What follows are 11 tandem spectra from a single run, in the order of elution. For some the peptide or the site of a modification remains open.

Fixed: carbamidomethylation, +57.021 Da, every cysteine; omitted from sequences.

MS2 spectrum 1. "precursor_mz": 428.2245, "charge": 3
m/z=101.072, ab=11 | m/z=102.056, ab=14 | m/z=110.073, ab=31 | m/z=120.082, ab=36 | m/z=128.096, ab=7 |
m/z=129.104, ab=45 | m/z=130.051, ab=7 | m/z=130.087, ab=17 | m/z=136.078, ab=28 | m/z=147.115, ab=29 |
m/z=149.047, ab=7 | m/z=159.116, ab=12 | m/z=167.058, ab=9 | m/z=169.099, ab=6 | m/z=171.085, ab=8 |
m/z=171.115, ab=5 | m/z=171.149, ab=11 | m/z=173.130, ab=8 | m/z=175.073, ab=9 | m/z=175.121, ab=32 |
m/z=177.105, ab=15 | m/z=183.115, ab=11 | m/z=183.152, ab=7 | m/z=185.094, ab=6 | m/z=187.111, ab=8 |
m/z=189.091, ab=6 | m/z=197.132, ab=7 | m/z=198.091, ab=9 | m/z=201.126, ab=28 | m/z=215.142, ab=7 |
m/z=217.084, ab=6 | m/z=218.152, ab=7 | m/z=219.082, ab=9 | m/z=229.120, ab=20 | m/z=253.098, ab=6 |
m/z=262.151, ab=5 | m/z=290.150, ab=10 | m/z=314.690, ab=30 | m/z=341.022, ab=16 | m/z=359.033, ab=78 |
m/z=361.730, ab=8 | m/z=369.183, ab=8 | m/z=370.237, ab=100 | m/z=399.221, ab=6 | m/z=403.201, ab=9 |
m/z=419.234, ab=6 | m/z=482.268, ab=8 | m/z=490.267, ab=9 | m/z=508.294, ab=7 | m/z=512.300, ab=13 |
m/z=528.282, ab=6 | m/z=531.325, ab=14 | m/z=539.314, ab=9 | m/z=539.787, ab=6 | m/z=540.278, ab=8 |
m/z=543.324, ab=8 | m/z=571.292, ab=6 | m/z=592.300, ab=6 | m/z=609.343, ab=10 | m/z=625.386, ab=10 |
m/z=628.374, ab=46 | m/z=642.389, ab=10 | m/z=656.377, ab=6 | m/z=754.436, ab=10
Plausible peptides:
* VDDAQEILHSR - more likely than not, 80%
* none of these - less likely, 20%
Explained peaks: [(175.121, "y1"), (262.151, "y2"), (512.300, "y4"), (625.386, "y5"), (754.436, "y6"), (592.300, "y10^2"), (187.111, "a2"), (101.072, "imm. Q"), (102.056, "imm. E"), (110.073, "imm. H")]

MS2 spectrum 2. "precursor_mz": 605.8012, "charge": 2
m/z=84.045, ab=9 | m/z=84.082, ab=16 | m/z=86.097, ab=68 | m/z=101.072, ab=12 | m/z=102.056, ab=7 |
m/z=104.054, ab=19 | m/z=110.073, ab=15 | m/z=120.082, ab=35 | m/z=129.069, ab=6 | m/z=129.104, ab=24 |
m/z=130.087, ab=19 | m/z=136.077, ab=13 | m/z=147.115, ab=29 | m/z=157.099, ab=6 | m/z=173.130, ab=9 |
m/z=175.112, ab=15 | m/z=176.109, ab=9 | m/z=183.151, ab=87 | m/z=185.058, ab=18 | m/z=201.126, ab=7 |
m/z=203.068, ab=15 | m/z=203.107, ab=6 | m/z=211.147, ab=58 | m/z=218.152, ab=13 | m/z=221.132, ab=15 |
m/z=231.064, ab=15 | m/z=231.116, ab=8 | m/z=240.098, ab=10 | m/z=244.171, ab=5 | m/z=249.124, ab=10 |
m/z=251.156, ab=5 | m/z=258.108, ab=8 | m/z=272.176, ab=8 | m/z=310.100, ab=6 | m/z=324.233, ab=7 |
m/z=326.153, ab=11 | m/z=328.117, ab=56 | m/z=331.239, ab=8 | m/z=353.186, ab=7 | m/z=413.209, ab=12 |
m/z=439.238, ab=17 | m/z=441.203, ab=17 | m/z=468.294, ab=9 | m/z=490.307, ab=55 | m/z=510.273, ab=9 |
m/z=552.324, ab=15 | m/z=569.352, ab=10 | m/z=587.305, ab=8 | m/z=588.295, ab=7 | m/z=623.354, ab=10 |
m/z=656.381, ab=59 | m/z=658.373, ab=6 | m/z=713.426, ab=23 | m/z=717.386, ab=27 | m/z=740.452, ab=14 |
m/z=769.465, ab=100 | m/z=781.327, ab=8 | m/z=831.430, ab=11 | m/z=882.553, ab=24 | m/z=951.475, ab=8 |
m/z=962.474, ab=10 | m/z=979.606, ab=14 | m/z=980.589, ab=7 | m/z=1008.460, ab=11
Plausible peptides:
* FTMNPSSEGLK - more likely than not, 80%
* none of these - less likely, 20%
Explained peaks: [(147.115, "y1"), (717.386, "y7"), (831.430, "y8"), (962.474, "y9"), (249.124, "b2"), (129.104, "y1-H2O"), (130.087, "y1-NH3"), (231.116, "b2-H2O"), (221.132, "a2"), (84.045, "imm. E-H2O"), (84.082, "imm. K-NH3"), (86.097, "imm. L/I"), (102.056, "imm. E"), (104.054, "imm. M"), (120.082, "imm. F")]

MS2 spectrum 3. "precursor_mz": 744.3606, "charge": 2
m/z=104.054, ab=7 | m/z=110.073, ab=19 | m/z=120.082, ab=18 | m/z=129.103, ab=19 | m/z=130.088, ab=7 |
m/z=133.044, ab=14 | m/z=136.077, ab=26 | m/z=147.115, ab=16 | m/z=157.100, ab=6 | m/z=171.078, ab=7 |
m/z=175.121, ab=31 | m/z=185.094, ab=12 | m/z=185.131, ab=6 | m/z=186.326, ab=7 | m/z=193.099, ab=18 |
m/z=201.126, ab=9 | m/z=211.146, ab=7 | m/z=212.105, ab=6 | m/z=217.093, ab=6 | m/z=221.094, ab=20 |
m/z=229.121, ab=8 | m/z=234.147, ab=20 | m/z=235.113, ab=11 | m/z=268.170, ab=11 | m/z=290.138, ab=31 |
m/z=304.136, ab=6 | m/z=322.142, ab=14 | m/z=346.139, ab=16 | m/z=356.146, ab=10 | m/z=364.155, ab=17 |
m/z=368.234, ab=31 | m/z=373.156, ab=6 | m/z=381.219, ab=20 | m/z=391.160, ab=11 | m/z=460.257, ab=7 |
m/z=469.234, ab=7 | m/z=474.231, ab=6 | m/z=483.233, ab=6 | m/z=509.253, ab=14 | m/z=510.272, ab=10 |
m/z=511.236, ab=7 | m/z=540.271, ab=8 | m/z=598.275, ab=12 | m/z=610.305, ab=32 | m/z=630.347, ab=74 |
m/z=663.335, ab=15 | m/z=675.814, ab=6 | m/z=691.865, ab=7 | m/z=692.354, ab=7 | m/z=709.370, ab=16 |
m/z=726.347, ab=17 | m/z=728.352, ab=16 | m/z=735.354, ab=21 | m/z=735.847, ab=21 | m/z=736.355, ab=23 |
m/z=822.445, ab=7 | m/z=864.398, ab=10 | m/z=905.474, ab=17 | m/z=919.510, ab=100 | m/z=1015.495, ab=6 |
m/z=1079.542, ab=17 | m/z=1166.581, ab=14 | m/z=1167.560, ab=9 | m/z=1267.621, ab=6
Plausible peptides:
* GYTSCPLVTGYNR - almost certain, 99%
Mods: only the fixed ones
Chemical formula: C64H98N18O21S
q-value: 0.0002
Protein: Sulfide:quinone oxidoreductase, mitochondrial (SQOR, Q9Y6N5)
Cleavage: one end was not made by the enzyme
Explained peaks: [(175.121, "y1"), (509.253, "y4"), (610.305, "y5"), (709.370, "y6"), (919.510, "y8"), (460.257, "y8^2"), (1079.542, "y9"), (540.271, "y9^2"), (1166.581, "y10"), (1267.621, "y11"), (221.094, "b2"), (322.142, "b3"), (304.136, "b3-H2O"), (391.160, "b4-H2O"), (193.099, "a2"), (735.354, "p-H2O^2"), (735.847, "p-NH3^2"), (133.044, "imm. C(cam)"), (136.077, "imm. Y"), (736.355, "p-NH3^2 isotope")]

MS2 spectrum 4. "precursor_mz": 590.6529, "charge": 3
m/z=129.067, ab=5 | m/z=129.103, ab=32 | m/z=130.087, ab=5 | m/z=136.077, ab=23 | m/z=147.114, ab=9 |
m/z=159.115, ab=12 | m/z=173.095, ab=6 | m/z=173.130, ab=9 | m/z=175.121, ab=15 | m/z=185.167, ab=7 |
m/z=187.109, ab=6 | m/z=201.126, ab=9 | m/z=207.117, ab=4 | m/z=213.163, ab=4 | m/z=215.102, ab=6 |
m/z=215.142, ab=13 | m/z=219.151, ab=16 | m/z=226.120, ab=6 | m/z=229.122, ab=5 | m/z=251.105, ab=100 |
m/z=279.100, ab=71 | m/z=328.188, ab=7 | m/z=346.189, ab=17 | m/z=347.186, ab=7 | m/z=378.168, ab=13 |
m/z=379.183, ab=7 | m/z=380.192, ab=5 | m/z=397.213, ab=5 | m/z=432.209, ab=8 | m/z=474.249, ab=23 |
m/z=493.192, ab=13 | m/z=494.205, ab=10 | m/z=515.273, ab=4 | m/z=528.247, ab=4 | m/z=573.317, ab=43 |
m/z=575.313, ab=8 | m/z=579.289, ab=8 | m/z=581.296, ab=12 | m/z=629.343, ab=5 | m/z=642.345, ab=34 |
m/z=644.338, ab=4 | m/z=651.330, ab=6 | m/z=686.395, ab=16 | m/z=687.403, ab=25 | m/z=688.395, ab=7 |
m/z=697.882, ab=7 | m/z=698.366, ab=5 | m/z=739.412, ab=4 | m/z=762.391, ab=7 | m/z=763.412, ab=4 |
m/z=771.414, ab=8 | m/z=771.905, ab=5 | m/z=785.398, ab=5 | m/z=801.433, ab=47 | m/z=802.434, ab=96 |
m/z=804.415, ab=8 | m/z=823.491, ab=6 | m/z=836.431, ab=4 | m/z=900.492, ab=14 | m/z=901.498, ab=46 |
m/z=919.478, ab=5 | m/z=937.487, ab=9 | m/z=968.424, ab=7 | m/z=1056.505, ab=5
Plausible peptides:
* FVEHILCTKPLPCR - more likely than not, 80%
* none of these - less likely, 20%
Explained peaks: [(175.121, "y1"), (432.209, "y3"), (642.345, "y5"), (629.343, "y10^2"), (697.882, "y11^2"), (762.391, "y12^2"), (739.412, "b6"), (219.151, "a2")]

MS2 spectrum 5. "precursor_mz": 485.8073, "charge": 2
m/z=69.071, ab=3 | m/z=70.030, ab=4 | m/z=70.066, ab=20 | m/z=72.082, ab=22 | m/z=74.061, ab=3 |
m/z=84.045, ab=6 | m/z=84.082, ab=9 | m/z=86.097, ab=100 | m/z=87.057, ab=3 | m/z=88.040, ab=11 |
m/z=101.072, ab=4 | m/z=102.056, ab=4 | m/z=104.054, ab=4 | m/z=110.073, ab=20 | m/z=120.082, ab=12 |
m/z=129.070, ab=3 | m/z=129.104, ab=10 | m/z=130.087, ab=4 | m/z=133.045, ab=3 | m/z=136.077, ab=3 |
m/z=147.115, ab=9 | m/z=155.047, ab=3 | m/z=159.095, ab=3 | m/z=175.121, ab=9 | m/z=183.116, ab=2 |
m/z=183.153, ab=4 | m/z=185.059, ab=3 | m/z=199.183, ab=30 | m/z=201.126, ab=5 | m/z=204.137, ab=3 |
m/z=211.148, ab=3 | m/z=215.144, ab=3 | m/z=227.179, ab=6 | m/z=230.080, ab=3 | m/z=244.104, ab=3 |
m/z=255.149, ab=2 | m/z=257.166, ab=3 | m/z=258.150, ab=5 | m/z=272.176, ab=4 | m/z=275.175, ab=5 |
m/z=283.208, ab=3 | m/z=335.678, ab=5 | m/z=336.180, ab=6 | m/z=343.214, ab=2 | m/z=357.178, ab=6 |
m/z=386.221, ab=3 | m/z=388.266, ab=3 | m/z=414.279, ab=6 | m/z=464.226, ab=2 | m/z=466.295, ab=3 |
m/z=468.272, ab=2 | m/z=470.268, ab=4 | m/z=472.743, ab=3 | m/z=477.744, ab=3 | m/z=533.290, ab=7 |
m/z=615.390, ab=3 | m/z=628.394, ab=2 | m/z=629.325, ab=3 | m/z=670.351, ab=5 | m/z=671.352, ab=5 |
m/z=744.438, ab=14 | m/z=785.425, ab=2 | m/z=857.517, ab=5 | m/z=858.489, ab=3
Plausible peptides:
* IIENLIQK - highly likely, 90%
Mods: none
Chemical formula: C44H79N11O13
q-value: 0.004
Protein: Carboxypeptidase D (CPD, O75976)
Cleavage: one end was not made by the enzyme
Explained peaks: [(147.115, "y1"), (275.175, "y2"), (615.390, "y5"), (744.438, "y6"), (857.517, "y7"), (227.179, "b2"), (470.268, "b4"), (129.104, "y1-H2O"), (130.087, "y1-NH3"), (257.166, "y2-H2O"), (258.150, "y2-NH3"), (199.183, "a2"), (84.045, "imm. E-H2O"), (84.082, "imm. K-NH3"), (86.097, "imm. L/I"), (87.057, "imm. N"), (101.072, "imm. Q"), (102.056, "imm. E")]

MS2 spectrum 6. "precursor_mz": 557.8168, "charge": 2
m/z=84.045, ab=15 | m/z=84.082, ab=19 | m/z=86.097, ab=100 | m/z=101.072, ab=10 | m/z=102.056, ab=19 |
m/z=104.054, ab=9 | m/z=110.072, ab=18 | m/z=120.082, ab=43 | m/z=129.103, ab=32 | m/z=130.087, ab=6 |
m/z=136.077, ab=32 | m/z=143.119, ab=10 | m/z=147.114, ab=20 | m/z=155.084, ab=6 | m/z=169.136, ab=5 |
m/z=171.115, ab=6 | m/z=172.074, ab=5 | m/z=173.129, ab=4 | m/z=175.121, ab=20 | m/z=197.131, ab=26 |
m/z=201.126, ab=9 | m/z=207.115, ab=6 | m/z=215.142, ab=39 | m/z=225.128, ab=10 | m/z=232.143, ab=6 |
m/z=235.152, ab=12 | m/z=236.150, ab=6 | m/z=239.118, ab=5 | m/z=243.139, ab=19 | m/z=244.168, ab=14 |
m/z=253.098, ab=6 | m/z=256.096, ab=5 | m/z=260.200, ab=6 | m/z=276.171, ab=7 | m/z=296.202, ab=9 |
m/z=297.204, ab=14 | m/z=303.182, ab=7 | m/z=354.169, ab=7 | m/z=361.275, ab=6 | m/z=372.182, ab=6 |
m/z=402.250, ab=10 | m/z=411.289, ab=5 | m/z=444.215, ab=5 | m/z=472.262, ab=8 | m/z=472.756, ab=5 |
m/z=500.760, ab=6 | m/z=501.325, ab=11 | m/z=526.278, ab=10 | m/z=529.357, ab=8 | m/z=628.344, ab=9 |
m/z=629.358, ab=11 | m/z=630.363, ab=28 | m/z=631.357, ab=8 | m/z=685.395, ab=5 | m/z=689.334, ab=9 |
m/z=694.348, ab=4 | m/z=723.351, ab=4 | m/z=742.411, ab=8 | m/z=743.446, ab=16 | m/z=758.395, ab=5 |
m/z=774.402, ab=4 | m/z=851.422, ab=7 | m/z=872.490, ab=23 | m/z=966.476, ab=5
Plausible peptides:
* EIEIEVVQR - almost certain, 99%
Mods: none
Chemical formula: C48H83N13O17
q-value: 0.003
Protein: Flotillin-2 (FLOT2, Q14254)
Cleavage: one end was not made by the enzyme
Explained peaks: [(175.121, "y1"), (303.182, "y2"), (402.250, "y3"), (501.325, "y4"), (630.363, "y5"), (743.446, "y6"), (872.490, "y7"), (243.139, "b2"), (372.182, "b3"), (225.128, "b2-H2O"), (354.169, "b3-H2O"), (102.056, "a1"), (215.142, "a2"), (84.045, "imm. E-H2O"), (86.097, "imm. L/I"), (101.072, "imm. Q")]

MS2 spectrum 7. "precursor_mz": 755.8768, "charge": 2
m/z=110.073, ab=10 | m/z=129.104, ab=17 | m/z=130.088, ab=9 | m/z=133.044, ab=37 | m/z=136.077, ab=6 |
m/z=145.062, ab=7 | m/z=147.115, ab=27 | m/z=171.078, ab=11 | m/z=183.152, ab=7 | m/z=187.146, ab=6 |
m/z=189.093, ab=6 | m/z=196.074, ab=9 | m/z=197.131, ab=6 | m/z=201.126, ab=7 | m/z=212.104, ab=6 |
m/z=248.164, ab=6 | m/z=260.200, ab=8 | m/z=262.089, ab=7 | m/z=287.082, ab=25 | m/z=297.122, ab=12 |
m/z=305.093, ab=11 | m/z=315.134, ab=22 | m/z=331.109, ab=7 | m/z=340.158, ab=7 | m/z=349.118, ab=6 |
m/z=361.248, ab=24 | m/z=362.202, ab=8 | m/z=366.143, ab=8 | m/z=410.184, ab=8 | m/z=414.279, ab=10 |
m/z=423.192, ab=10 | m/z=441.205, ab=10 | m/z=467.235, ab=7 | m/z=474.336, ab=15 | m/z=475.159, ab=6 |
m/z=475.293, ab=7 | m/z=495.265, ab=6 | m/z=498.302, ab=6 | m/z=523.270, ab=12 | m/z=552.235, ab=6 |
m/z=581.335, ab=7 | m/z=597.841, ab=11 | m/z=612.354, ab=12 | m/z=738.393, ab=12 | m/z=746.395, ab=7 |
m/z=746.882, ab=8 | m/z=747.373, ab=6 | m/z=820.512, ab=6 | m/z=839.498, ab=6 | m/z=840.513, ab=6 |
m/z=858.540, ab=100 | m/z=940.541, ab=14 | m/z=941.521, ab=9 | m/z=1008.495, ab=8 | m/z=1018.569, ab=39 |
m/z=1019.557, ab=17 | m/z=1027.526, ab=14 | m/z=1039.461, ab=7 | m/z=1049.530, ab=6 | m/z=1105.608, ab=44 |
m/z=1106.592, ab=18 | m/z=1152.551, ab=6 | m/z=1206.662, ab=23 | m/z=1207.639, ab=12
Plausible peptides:
* GSCTSCPSSIITLK - almost certain, 99%
Mods: only the fixed ones
Chemical formula: C61H107N17O23S2
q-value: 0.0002
Protein: NFU1 iron-sulfur cluster scaffold homolog, mitochondrial (NFU1, Q9UMS0)
Cleavage: one end was not made by the enzyme
Explained peaks: [(147.115, "y1"), (260.200, "y2"), (361.248, "y3"), (474.336, "y4"), (858.540, "y8"), (1018.569, "y9"), (1105.608, "y10"), (1206.662, "y11"), (145.062, "b2"), (305.093, "b3"), (129.104, "y1-H2O"), (130.088, "y1-NH3"), (287.082, "b3-H2O"), (475.159, "b5-H2O"), (201.126, "int. SI"), (262.089, "int. CT"), (498.302, "int. PSSII"), (133.044, "imm. C(cam)")]

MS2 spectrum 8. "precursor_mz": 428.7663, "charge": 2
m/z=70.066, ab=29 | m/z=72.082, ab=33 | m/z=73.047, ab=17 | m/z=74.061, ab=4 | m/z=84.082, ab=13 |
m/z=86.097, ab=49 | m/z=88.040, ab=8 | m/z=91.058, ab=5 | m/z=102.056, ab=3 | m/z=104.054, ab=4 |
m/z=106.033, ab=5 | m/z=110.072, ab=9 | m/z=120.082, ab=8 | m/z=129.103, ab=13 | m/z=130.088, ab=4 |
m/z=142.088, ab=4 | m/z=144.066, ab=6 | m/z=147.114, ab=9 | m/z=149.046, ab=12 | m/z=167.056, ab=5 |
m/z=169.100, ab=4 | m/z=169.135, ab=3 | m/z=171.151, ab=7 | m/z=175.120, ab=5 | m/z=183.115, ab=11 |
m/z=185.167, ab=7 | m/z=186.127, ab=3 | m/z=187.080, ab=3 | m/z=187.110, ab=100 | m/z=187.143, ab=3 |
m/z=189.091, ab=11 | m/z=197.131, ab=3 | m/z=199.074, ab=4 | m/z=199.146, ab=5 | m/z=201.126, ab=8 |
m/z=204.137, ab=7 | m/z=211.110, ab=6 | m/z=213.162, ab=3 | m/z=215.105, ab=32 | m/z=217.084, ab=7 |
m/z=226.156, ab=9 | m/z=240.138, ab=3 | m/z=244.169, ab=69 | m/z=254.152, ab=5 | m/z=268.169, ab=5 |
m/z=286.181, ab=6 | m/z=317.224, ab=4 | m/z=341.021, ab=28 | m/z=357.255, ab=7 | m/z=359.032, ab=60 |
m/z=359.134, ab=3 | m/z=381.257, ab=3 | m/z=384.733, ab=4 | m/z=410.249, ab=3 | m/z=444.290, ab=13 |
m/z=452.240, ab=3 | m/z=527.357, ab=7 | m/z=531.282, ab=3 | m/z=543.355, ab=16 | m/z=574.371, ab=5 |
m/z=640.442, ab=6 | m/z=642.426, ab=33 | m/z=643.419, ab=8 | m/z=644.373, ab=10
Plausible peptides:
* DVVVSLPK - almost certain, 99%
Mods: none
Chemical formula: C39H69N9O12
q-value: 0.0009
Protein: Neuroblast differentiation-associated protein AHNAK (AHNAK, Q09666)
Cleavage: one end was not made by the enzyme
Explained peaks: [(147.114, "y1"), (244.169, "y2"), (357.255, "y3"), (444.290, "y4"), (543.355, "y5"), (642.426, "y6"), (215.105, "b2"), (129.103, "y1-H2O"), (130.088, "y1-NH3"), (226.156, "y2-H2O"), (88.040, "a1"), (187.110, "a2"), (286.181, "a3"), (171.151, "int. VV-CO"), (183.115, "int. SL-H2O"), (199.146, "int. VV"), (201.126, "int. SL"), (70.066, "imm. P"), (72.082, "imm. V"), (84.082, "imm. K-NH3"), (86.097, "imm. L/I")]

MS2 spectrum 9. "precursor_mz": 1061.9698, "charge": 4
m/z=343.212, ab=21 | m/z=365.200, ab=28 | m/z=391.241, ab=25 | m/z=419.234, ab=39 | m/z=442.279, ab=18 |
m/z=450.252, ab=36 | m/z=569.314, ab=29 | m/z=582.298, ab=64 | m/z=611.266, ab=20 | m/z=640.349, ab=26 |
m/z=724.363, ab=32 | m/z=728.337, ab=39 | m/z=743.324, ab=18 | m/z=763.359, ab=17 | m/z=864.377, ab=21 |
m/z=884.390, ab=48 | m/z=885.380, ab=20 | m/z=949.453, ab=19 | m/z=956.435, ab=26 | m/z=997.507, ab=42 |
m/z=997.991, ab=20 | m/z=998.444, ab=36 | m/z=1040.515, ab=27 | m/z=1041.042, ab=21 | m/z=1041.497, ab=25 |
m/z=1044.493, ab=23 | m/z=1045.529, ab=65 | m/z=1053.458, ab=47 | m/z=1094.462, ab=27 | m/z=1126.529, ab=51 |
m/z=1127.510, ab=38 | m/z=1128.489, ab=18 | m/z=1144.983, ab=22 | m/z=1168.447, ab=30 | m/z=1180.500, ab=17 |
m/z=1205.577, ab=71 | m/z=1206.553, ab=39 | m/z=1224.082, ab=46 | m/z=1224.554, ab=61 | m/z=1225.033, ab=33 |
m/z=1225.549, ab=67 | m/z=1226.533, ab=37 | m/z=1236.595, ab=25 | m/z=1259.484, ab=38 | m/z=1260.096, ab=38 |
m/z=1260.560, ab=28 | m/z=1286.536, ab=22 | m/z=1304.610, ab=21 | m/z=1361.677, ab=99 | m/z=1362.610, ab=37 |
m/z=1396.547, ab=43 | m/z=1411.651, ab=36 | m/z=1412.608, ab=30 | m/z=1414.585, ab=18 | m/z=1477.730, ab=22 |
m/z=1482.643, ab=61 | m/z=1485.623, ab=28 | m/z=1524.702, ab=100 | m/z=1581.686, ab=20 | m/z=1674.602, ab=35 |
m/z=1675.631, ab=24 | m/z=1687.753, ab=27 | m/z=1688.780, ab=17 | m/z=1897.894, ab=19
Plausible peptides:
* NHIMDLCIECQANQASATSEECTVAWGVCNHAFHFH - highly likely, 90%
Mods: only the fixed ones
Chemical formula: C178H262N54O58S5
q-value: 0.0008
Protein: E3 ubiquitin-protein ligase RBX1 (RBX1, P62877)
Cleavage: one end was not made by the enzyme
Explained peaks: [(1225.549, "y10"), (1482.643, "y12"), (1581.686, "y13"), (1094.462, "y18^2"), (1144.983, "y19^2"), (1180.500, "y20^2"), (365.200, "b3"), (611.266, "b5"), (884.390, "b7"), (1286.536, "b10"), (1414.585, "b11"), (1485.623, "b12"), (743.324, "b12^2"), (864.377, "b14^2"), (1128.489, "b20-H2O^2")]

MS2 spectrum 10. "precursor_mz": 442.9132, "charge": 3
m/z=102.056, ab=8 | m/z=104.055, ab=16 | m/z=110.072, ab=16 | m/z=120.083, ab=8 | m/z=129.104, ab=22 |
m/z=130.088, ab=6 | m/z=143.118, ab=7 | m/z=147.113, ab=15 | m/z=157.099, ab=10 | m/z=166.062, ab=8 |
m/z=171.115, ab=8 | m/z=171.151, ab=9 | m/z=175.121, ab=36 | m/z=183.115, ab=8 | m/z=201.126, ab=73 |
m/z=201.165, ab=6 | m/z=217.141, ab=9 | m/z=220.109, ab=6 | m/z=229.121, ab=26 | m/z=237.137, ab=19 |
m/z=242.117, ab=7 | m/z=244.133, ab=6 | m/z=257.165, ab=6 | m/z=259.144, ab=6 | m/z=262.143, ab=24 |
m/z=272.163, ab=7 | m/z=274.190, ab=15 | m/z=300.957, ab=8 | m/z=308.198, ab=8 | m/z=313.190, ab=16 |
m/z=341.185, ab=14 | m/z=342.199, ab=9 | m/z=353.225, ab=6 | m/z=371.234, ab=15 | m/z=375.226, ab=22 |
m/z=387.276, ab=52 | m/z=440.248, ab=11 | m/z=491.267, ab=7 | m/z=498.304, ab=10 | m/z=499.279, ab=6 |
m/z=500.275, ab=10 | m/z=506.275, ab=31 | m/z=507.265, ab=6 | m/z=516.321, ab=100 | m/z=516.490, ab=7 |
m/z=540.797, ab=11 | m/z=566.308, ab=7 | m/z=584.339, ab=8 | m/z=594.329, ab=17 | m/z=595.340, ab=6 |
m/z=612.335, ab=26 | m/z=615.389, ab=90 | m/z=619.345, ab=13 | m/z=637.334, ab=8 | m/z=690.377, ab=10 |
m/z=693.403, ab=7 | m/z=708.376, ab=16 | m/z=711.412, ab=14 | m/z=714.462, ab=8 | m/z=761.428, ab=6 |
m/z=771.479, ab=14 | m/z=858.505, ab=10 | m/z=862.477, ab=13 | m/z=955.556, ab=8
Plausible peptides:
* DLVHTAALMLDK - almost certain, 99%
Mods: none
Chemical formula: C58H99N15O18S
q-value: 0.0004
Protein: U5 small nuclear ribonucleoprotein 200 kDa helicase (SNRNP200, O75643)
Cleavage: one end was not made by the enzyme
Explained peaks: [(147.113, "y1"), (262.143, "y2"), (375.226, "y3"), (506.275, "y4"), (619.345, "y5"), (690.377, "y6"), (761.428, "y7"), (862.477, "y8"), (500.275, "y9^2"), (229.121, "b2"), (566.308, "b5"), (637.334, "b6"), (708.376, "b7"), (129.104, "y1-H2O"), (130.088, "y1-NH3"), (244.133, "y2-H2O"), (491.267, "y9-H2O^2"), (540.797, "y10-H2O^2"), (201.126, "a2"), (104.055, "imm. M"), (110.072, "imm. H")]

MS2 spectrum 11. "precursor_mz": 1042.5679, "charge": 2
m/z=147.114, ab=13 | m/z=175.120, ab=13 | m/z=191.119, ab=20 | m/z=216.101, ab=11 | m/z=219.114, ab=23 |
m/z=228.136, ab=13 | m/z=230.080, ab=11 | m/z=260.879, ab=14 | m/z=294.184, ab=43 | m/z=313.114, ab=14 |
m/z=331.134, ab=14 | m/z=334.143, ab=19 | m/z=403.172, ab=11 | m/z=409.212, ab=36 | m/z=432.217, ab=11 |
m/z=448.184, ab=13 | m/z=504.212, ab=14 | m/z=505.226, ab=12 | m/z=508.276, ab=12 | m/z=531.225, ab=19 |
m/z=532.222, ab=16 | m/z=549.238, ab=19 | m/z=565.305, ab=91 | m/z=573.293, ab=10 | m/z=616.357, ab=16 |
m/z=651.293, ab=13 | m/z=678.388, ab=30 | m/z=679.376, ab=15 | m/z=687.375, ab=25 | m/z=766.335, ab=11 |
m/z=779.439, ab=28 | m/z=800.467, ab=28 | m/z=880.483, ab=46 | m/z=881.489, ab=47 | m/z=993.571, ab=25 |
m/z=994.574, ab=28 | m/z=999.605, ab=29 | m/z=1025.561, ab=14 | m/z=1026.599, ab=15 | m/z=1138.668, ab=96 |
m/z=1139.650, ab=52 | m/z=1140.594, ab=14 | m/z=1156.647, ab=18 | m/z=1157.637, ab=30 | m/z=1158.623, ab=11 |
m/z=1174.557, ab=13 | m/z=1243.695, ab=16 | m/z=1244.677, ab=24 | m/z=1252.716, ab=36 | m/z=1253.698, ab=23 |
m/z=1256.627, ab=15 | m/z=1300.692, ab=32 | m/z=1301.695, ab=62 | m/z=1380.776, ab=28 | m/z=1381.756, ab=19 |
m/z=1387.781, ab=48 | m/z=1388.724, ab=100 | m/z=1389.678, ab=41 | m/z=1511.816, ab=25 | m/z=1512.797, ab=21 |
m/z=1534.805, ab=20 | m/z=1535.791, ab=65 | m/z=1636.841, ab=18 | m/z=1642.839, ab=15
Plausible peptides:
* LTVQMMQNPQILAALQER - almost certain, 99%
Mods: none
Chemical formula: C89H154N26O27S2
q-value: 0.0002
Protein: Nucleosome assembly protein 1-like 1 (NAP1L1, P55209)
Cleavage: one end was not made by the enzyme
Explained peaks: [(175.120, "y1"), (432.217, "y3"), (687.375, "y6"), (800.467, "y7"), (1138.668, "y10"), (1252.716, "y11"), (1380.776, "y12"), (1511.816, "y13"), (1642.839, "y14")]

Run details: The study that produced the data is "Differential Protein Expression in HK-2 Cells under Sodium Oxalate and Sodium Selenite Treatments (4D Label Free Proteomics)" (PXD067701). Material from Homo sapiens was analysed. Experimental condition: strain: HK-2; material: cells. Proteolysis: trypsin. Instrument = Q Exactive; fragmentation = HCD.